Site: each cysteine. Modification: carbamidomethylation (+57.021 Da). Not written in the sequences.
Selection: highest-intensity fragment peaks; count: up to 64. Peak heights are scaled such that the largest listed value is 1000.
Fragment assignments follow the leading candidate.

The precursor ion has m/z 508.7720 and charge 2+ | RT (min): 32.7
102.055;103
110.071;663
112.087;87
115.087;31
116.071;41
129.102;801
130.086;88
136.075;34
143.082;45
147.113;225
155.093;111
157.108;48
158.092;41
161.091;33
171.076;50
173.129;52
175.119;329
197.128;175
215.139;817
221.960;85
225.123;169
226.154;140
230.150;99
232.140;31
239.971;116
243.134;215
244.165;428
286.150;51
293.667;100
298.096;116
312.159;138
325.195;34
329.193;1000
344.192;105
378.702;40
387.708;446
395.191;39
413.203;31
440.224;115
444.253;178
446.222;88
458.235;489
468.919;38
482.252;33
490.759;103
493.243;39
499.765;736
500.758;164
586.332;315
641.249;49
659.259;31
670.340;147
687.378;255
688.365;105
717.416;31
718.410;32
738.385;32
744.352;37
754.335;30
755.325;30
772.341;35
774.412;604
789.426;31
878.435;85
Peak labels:
329.193: y3
215.139: a2
499.765: precursor-18^2
774.412: y7
458.235: y4
387.708: y7^2
175.119: y1
586.332: y5
687.378: y6
243.134: b2
444.253: y8^2
225.123: b2-18
670.340: b6-18
312.159: b3-18
440.224: y4-18
344.192: y6^2
102.055: a1
293.667: y5^2
230.150: int TK
446.222: int STKE
112.087: Imm-R-17
157.108: y1-18
158.092: y1-17
378.702: y7-18^2
413.203: b4-18
232.140: y2
Peptide call: ELSTKEPGR [0.99]
Mods: none | Monoisotopic mass: 1015.5298 Da | Error: -0.4 ppm | Bonds covered: 8 of 8

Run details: Sample organism: Homo sapiens. Experimental condition: strain: primary erythroid progenitor (CFU-E) cells; material: whole cell lysate; clinical group: healthy donor; treatment: unstimulated, growth factor deprived; method: label-free LC-MS/MS, Q Exactive. Proteolytic enzyme: trypsin. The fragments were produced by HCD.